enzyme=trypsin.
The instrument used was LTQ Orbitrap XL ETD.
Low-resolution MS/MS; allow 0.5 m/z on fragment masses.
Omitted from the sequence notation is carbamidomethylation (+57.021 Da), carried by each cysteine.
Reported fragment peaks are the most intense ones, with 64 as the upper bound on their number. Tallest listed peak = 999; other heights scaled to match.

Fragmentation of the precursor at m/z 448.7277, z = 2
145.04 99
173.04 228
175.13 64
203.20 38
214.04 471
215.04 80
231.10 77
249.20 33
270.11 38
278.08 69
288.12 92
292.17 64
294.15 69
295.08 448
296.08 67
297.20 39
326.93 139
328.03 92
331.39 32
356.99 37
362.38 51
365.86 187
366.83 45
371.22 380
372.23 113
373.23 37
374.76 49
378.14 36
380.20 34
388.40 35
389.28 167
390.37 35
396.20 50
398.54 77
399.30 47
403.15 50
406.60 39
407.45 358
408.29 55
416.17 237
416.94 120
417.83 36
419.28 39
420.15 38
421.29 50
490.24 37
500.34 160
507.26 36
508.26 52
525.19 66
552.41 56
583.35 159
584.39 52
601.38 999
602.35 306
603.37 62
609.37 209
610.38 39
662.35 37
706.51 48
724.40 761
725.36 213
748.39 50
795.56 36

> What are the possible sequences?
1. TADGYTLR, 0.99

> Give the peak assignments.
175.13 is y1, 389.28 is y3, 552.41 is y4, 609.37 is y5, 724.40 is y6, 173.04 is b2, 288.12 is b3, 508.26 is b5, 371.22 is y3-18, 270.11 is b3-18, 490.24 is b5-18, 145.04 is a2, 390.37 is y3 iso1, 610.38 is y5 iso1, 725.36 is y6 iso1